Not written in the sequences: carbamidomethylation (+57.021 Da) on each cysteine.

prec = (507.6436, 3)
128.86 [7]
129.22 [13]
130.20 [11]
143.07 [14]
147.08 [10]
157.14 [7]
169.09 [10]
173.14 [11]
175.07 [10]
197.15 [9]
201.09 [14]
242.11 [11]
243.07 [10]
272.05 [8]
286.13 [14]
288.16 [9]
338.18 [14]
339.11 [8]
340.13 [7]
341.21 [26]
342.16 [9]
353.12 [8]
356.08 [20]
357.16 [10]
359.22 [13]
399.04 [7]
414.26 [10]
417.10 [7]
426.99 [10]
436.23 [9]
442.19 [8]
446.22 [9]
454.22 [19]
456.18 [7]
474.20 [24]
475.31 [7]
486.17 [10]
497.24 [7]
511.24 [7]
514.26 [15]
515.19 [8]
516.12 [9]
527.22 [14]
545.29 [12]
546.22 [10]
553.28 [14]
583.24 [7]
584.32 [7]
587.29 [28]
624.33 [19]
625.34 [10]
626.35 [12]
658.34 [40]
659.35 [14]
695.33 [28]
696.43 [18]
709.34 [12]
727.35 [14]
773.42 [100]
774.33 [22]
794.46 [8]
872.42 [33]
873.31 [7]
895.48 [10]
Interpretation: IKGDLVTVAAVIHGK
Confidence: 0.98
Precursor mass error: +0.2 ppm | Matched intensity: 24% | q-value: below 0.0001
Explained peaks: y1 = 147.08; b2 = 242.11; y3 = 341.21; y4-H2O = 436.23; y4 = 454.22; b5 = 527.22; y5 = 553.28; y6 = 624.33; y6 13C = 625.34; b6 = 626.35; y7 = 695.33; b7-H2O = 709.34; b7 = 727.35; y8 = 794.46; y9 = 895.48

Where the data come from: The origin of the sample is Trichodesmium erythraeum IMS101. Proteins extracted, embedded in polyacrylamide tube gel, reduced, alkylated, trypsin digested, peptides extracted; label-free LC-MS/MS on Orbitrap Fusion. Sample conditions: strain: IMS101. Digestion protease: trypsin. Instrument of acquisition: Orbitrap Fusion. The fragment scans are low resolution (about ±0.5 m/z).